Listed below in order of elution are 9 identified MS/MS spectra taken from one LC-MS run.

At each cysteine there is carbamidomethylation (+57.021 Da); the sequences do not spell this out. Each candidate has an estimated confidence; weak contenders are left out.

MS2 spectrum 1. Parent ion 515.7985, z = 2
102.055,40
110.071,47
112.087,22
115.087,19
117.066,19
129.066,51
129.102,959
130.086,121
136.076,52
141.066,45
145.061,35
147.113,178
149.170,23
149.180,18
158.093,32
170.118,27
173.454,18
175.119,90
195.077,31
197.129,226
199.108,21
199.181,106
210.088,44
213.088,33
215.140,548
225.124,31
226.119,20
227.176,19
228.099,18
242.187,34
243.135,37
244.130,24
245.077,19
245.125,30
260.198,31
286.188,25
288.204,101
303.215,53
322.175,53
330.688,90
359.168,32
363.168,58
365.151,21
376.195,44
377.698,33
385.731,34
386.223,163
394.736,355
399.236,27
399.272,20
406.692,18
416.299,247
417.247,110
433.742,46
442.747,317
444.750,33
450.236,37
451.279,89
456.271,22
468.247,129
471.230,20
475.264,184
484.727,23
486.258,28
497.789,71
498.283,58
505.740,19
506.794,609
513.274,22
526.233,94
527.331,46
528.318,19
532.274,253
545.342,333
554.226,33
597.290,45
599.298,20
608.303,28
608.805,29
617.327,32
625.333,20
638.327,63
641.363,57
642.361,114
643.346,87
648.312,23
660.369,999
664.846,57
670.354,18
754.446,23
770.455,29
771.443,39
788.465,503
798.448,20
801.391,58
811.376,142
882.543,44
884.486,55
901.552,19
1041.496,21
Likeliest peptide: EIKDELRK [0.99]
Modifications: none | Elemental formula: C44H79N13O15 | Calculated mass: 1029.5819 Da | Cleavages seen: 7 of 7 | Source protein: N-acetylmuramoyl-L-alanine amidase (amiD, D5RC64) | Protein positions: 242-249 | Organism: Fusobacterium nucleatum | Measured neutral mass: 1029.582 Da | Order taken from the database: none
Fragment assignments: a1 (102.06); imm. R-NH3 (112.09); y1-H2O (129.10); y1-NH3 (130.09); y1 (147.11); a2 (215.14); b2-H2O (225.12); int IK (242.19); b2 (243.14); int KD (244.13); int DE (245.08); y2-NH3 (286.19); y2 (303.22); y5-NH3²⁺ (322.18); y5²⁺ (330.69); y6-H2O²⁺ (385.73); y6-NH3²⁺ (386.22); y6²⁺ (394.74); int ELR (399.24); y3-NH3 (399.27); y3 (416.30); b7-H2O²⁺ (433.74); b7²⁺ (442.75); y7²⁺ (451.28); b4-H2O (468.25); b4 (486.26); precursor-H2O²⁺ (506.79); y4-H2O (527.33); y4-NH3 (528.32); y4 (545.34); b5-H2O (597.29); y5-H2O (642.36); y5-NH3 (643.35); y5 (660.37); y6-H2O (770.46); y6-NH3 (771.44); y6 (788.47); b7 (884.49); y7 (901.55)

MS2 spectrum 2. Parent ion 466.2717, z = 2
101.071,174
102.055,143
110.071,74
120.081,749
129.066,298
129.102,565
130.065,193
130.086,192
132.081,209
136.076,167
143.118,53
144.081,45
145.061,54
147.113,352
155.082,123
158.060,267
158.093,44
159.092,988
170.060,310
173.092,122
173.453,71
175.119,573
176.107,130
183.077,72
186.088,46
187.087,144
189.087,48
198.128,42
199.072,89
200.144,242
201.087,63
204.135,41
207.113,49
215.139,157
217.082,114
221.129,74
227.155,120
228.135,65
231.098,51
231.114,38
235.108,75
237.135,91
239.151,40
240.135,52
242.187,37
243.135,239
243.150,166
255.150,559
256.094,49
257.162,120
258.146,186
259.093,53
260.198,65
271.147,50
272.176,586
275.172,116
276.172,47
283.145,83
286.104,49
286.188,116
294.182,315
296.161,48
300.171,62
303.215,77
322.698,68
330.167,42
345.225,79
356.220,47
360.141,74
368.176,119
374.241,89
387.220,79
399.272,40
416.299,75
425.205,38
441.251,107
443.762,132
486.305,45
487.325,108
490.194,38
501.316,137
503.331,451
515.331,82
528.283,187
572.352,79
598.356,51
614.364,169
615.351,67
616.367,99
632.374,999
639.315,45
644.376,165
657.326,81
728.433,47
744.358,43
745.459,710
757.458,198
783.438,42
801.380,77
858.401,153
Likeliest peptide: WLESLKR [0.99]
Modifications: none | Elemental formula: C43H70N12O11 | Calculated mass: 930.5287 Da | Cleavages seen: 6 of 6 | Source protein: Pseudaminic acid synthase (pseI, D5RFF8) | Protein positions: 45-51 | Organism: Fusobacterium nucleatum | Measured neutral mass: 930.529 Da | Order taken from the database: none
Fragment assignments: imm. E (102.06); y1-NH3 (158.09); imm. W (159.09); y1 (175.12); a2 (272.18); y2-NH3 (286.19); b2 (300.17); y2 (303.22); int LES (330.17); y3-NH3 (399.27); y3 (416.30); y4-NH3 (486.31); y4 (503.33); y5-H2O (614.36); y5-NH3 (615.35); y5 (632.37); y6-NH3 (728.43); y6 (745.46)
Probably co-isolated: AGGSESFFK, charge 2, m/z 465.22; its peaks: b2 (129.07); y1 (147.11); b3 (186.09); y2 (294.18); y3 (441.25); y4 (528.28); y5 (657.33); y6 (744.36); y7 (801.38); y8 (858.40)

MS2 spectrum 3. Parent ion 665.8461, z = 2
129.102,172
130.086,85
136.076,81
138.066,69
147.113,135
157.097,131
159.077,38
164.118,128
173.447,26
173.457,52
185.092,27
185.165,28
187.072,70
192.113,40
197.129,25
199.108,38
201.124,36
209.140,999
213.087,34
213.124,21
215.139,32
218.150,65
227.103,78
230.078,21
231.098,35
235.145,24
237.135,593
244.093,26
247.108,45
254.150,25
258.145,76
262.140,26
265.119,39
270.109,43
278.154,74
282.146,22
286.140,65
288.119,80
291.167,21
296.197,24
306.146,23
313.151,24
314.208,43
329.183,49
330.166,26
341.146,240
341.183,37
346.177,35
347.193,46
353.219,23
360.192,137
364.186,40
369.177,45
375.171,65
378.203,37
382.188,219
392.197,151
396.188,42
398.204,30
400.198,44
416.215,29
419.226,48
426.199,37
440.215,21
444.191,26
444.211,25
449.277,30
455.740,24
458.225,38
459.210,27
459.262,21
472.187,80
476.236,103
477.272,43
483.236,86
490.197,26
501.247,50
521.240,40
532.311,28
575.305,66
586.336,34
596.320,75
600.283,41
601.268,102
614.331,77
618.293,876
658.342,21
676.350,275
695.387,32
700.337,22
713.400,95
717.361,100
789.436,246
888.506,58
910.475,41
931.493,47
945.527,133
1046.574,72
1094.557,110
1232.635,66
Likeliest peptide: HVYTIVPENMK [0.99]
Modifications: none | Elemental formula: C60H95N15O17S | Calculated mass: 1329.6751 Da | Cleavages seen: 9 of 10 | Source protein: Cell division protein SepF (HMPREF0397_0207, D5RAH2) | Protein positions: 115-125 | Organism: Fusobacterium nucleatum | Measured neutral mass: 1329.678 Da | Order taken from the database: H1-V2
Fragment assignments: y1-H2O (129.10); y1-NH3 (130.09); imm. Y (136.08); y1 (147.11); int VP (197.13); int PE-CO (199.11); a2 (209.14); int TI (215.14); int PE (227.10); b2 (237.14); int EN (244.09); int YT-H2O (247.11); int YT (265.12); y2 (278.15); int TIV-H2O (296.20); int TIV (314.21); int PEN (341.15); int VYT-H2O (346.18); int YTI-H2O (360.19); int VYT (364.19); y3-NH3 (375.17); int YTI (378.20); b3-H2O (382.19); y3 (392.20); b3 (400.20); int VPEN (440.22); int PENM (472.19); int VYTI (477.27); b4-H2O (483.24); b4 (501.25); y4 (521.24); a5 (586.34); b5-H2O (596.32); y5-H2O (600.28); y5-NH3 (601.27); b5 (614.33); y5 (618.29); b6-H2O (695.39); y6-NH3 (700.34); b6 (713.40); y6 (717.36); y8 (931.49); y9 (1094.56)

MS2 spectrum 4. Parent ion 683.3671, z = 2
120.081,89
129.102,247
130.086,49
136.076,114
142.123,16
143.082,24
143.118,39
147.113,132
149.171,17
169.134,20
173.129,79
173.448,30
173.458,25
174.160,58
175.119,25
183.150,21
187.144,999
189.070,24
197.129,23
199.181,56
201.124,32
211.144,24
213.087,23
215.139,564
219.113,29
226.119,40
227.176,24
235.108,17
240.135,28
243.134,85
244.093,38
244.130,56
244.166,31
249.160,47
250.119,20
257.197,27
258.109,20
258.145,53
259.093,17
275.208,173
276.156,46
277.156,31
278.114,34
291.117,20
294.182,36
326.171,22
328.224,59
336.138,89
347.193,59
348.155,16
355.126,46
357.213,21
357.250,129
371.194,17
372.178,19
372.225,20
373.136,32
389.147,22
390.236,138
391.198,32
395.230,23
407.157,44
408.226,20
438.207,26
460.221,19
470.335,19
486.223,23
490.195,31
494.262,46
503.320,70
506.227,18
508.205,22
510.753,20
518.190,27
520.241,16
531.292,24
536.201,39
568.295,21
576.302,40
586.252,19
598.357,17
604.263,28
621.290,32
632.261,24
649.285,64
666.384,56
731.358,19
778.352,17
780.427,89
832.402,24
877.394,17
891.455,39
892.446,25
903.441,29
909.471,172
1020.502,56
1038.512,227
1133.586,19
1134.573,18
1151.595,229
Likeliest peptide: TLLEENYIDKK [0.99]
Modifications: none | Elemental formula: C61H100N14O21 | Calculated mass: 1364.7187 Da | Cleavages seen: 9 of 10 | Source protein: Oxidoreductase NAD-binding domain protein (HMPREF0397_1719, D5RET4) | Protein positions: 213-223 | Organism: Fusobacterium nucleatum | Measured neutral mass: 1364.720 Da | Order taken from the database: T1-L2
Fragment assignments: y1-H2O (129.10); y1-NH3 (130.09); imm. Y (136.08); y1 (147.11); a2 (187.14); b2-H2O (197.13); int LL-CO (199.18); b2 (215.14); int LL (227.18); int LE (243.13); int EN (244.09); int DK (244.13); int YI-CO (249.16); int NY-CO (250.12); y2-H2O (257.20); int EE (259.09); y2 (275.21); int YI (277.16); int NY (278.11); b3 (328.22); int EEN-H2O (355.13); int IDK (357.21); int LEE (372.18); y3-H2O (372.23); int EEN (373.14); int ENY-H2O (389.15); y3 (390.24); int NYI (391.20); int ENY (407.16); int LEEN (486.22); y4 (503.32); int NYID (506.23); y8-H2O²⁺ (510.75); int ENYI (520.24); int EENY (536.20); b5-H2O (568.30); y9²⁺ (576.30); y5 (666.38); y6 (780.43); y7-H2O (891.46); y7-NH3 (892.45); y7 (909.47); y8-H2O (1020.50); y8 (1038.51); y9-H2O (1133.59); y9-NH3 (1134.57); y9 (1151.60)

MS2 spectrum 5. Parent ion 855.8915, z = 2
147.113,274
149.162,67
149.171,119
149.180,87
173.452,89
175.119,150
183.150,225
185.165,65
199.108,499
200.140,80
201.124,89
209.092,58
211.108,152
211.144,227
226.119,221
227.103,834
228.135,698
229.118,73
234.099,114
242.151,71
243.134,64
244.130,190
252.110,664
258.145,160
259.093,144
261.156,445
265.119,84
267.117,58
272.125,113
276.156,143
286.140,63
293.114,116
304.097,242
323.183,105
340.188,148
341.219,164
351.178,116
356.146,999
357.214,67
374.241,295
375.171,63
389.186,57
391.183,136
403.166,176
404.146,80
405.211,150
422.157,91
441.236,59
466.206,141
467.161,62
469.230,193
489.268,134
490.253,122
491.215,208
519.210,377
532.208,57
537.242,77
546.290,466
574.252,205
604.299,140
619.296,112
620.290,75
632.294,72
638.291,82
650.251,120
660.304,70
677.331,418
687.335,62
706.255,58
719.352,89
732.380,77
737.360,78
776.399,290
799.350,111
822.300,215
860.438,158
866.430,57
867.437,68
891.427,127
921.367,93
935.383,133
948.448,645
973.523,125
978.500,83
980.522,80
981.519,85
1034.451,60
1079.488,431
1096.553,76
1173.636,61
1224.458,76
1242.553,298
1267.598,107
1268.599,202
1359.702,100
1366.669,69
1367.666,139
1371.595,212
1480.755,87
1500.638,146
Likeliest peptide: IPEEYMGDVMGDLNK [0.99]
Modifications: none | Elemental formula: C73H115N17O26S2 | Calculated mass: 1709.7641 Da | Cleavages seen: 14 of 14 | Measured neutral mass: 1709.768 Da | Order taken from the database: none
Fragment assignments: y1 (147.11); a2 (183.15); b2 (211.14); y2-NH3 (244.13); y2 (261.16); int GDV (272.13); int GDL (286.14); int MGD (304.10); b3 (340.19); int PEE (356.15); y3-NH3 (357.21); y3 (374.24); int MGDV (403.17); int EEY-H2O (404.15); int EEY (422.16); a4 (441.24); int YMGD (467.16); b4 (469.23); y4 (489.27); int PEEY (519.21); y5 (546.29); a5 (604.30); b5 (632.29); int PEEYM (650.25); y6-NH3 (660.30); y6 (677.33); y7 (776.40); y14²⁺ (799.35); y8 (891.43); b8 (935.38); y9 (948.45); b9 (1034.45); y10 (1079.49); y11 (1242.55); y12 (1371.60); y13 (1500.64)

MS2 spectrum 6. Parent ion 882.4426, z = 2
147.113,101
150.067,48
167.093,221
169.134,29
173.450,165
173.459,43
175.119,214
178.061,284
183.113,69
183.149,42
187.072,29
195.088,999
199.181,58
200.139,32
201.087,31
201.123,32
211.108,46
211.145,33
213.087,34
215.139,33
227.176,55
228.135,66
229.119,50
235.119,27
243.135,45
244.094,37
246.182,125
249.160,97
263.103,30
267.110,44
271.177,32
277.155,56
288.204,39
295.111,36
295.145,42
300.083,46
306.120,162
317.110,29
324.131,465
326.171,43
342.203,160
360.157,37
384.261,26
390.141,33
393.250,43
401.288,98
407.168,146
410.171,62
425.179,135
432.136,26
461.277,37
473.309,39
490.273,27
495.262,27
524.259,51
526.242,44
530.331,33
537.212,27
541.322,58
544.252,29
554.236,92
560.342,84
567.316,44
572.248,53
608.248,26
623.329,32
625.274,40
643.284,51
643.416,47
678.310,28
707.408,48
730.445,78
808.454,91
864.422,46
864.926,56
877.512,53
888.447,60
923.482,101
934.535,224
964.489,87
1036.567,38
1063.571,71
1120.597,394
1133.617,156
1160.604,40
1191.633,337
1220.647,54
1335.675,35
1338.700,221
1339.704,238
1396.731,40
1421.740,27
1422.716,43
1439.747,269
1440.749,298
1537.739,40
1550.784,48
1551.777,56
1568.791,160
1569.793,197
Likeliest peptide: GHETFAGEGFSLELIR at M+1 [0.90]
Modifications: none | Elemental formula: C79H119N21O25 | Calculated mass: 1761.8686 Da | Cleavages seen: 14 of 15 | Measured neutral mass: 1762.871 Da (M+1 peak) | Order taken from the database: G1-H2
Fragment assignments: a2 (167.09); y1 (175.12); int SL-H2O (183.11); int GE (187.07); b2 (195.09); int LI-CO (199.18); int SL (201.12); int LE-CO (215.14); int LI (227.18); int LE (243.14); int GEG (244.09); int HE (267.11); y2-NH3 (271.18); y2 (288.20); b3-H2O (306.12); b3 (324.13); y3-NH3 (384.26); y3 (401.29); b4-H2O (407.17); b4 (425.18); y4 (530.33); a5 (544.25); b5-H2O (554.24); b5 (572.25); b6-H2O (625.27); b6 (643.28); y5 (643.42); y6 (730.45); y7 (877.51); y8 (934.54); y9 (1063.57); y10 (1120.60); y11 (1191.63); y12 (1338.70); y12 13C (1339.70); y13-H2O (1421.74); y13-NH3 (1422.72); y13 (1439.75); y13 13C (1440.75); y14-H2O (1550.78); y14-NH3 (1551.78); y14 (1568.79); y14 13C (1569.79)

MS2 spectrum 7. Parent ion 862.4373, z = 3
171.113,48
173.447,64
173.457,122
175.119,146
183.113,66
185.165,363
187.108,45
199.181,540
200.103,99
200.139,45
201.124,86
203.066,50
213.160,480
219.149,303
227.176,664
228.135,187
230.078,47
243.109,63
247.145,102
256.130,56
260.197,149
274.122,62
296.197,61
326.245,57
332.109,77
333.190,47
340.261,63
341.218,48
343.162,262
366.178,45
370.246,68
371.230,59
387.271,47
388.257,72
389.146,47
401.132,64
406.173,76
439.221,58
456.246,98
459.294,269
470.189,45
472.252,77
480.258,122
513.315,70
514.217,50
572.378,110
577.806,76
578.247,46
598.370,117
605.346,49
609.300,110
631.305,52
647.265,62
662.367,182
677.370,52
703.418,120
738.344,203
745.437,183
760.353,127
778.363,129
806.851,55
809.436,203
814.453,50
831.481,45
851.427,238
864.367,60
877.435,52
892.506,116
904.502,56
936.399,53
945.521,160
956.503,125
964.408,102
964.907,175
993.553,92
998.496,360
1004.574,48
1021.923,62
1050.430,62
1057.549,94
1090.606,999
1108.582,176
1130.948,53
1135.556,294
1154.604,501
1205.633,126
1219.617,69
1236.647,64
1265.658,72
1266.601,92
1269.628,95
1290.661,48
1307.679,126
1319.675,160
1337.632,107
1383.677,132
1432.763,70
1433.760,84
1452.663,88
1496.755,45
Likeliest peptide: FVSDESIVQSSVAQYNQMIAQLK [0.99]
Modifications: none | Elemental formula: C113H181N29O38S | Calculated mass: 2584.2843 Da | Cleavages seen: 15 of 22 | Source protein: Peptidase, M48 family (HMPREF0397_1925, D5RFE0) | Protein positions: 33-55 | Organism: Fusobacterium nucleatum | Measured neutral mass: 2584.290 Da | Order taken from the database: S3-E5, S6-I7, Q9-V12, L22-K23
Fragment assignments: a2 (219.15); b2 (247.15); y2 (260.20); y3-H2O (370.25); y3-NH3 (371.23); y3 (388.26); y4 (459.29); y5 (572.38); b5 (578.25); b6-H2O (647.27); y6 (703.42); b7-H2O (760.35); b7 (778.36); y7-NH3 (814.45); y7 (831.48); b8 (877.44); y8 (945.52); y9 (1108.58); y22²⁺ (1219.62); y10 (1236.65); y11-NH3 (1290.66); y11 (1307.68)

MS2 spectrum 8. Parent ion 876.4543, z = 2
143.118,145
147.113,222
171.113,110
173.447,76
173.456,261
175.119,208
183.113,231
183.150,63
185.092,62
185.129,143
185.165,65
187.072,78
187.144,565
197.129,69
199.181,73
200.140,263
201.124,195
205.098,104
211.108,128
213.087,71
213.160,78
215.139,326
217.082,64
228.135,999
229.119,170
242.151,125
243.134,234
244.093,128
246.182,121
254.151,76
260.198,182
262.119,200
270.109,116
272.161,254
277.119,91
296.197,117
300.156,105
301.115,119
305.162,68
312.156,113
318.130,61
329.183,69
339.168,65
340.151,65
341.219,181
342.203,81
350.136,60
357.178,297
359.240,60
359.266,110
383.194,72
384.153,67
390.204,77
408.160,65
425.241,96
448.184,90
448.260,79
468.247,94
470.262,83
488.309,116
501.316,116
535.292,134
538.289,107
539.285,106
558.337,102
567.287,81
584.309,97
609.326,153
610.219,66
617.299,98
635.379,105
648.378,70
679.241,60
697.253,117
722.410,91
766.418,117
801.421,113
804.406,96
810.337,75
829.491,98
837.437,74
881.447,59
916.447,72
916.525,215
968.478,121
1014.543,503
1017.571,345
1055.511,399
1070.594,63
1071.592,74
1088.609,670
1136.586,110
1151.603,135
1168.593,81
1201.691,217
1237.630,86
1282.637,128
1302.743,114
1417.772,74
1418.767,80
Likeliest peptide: INLENLSSDMFEIVK [0.90]
Modifications: none | Elemental formula: C77H126N18O26S | Calculated mass: 1750.8811 Da | Cleavages seen: 13 of 14 | Source protein: SNF2 family N-terminal domain protein (HMPREF0397_0344, D5RAV9) | Protein positions: 248-262 | Organism: Fusobacterium nucleatum | Measured neutral mass: 1750.894 Da | Order taken from the database: I1-N2
Fragment assignments: y1 (147.11); a2 (200.14); b2-NH3 (211.11); b2 (228.14); y2 (246.18); int NLE-H2O (339.17); b3 (341.22); int EIV (342.20); int NLE (357.18); y3 (359.27); int FEI (390.20); int MFE (408.16); b4 (470.26); y4 (488.31); b5 (584.31); y5 (635.38); y6 (766.42); y7 (881.45); y8 (968.48); y9 (1055.51); y10 (1168.59); y11 (1282.64)

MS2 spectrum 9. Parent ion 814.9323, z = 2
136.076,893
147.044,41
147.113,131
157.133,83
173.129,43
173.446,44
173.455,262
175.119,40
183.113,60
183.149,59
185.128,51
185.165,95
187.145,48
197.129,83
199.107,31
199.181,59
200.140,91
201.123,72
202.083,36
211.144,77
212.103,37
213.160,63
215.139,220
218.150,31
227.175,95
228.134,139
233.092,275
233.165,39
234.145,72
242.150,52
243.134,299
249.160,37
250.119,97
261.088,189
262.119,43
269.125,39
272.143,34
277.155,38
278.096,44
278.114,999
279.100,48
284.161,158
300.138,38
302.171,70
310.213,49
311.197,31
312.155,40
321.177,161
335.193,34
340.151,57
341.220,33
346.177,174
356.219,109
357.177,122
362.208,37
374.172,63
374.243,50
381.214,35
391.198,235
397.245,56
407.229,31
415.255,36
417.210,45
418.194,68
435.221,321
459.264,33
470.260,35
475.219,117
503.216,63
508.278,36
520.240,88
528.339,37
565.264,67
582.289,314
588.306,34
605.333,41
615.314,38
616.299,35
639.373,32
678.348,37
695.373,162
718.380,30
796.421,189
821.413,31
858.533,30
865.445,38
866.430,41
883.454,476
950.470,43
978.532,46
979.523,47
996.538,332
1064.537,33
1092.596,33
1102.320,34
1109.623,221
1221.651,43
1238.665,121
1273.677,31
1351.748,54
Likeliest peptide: YNLELLSTLFNSSK [0.99]
Modifications: none | Elemental formula: C74H117N17O24 | Calculated mass: 1627.8457 Da | Cleavages seen: 12 of 13 | Source protein: DUF4253 domain-containing protein (HMPREF0397_0221, D5RAI6) | Protein positions: 114-127 | Organism: Fusobacterium nucleatum | Measured neutral mass: 1627.850 Da | Order taken from the database: Y1-N2
Fragment assignments: imm. Y (136.08); y1 (147.11); int LS-CO (173.13); int LS-H2O (183.11); int TL-CO (187.15); int TL-H2O (197.13); int LL-CO (199.18); int NL-CO (200.14); int LS (201.12); int NS (202.08); int TL (215.14); int LL (227.18); int NL (228.13); y2 (234.15); int LE (243.13); a2 (250.12); b2-NH3 (261.09); int FN (262.12); b2 (278.11); int LST-H2O (284.16); int LST (302.17); y3 (321.18); int LEL (356.22); int NLE (357.18); int TLF (362.21); b3-NH3 (374.17); b3 (391.20); int LLST (415.26); y4-H2O (417.21); y4-NH3 (418.19); y4 (435.22); int NLEL (470.26); b4-NH3 (503.22); b4 (520.24); y5-NH3 (565.26); y5 (582.29); b5-H2O (615.31); b5-NH3 (616.30); y6-NH3 (678.35); y6 (695.37); y7 (796.42); y8-H2O (865.45); y8-NH3 (866.43); y8 (883.45); y9-H2O (978.53); y9 (996.54); y10-NH3 (1092.60); y10 (1109.62); y11 (1238.67); y12 (1351.75)

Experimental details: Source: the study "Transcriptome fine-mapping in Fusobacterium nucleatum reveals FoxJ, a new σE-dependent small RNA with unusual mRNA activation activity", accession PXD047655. The sample is from Fusobacterium nucleatum subsp. nucleatum ATCC 23726. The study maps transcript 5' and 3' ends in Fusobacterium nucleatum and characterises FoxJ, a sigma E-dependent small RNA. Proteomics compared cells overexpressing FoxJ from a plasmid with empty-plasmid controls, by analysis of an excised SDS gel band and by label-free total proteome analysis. Recorded for this sample: strain: ATCC 23726; material: cells; genome: NZ_CP028109.1. Protease used: trypsin. The instrument in this experiment was Orbitrap Fusion; ions were fragmented by HCD.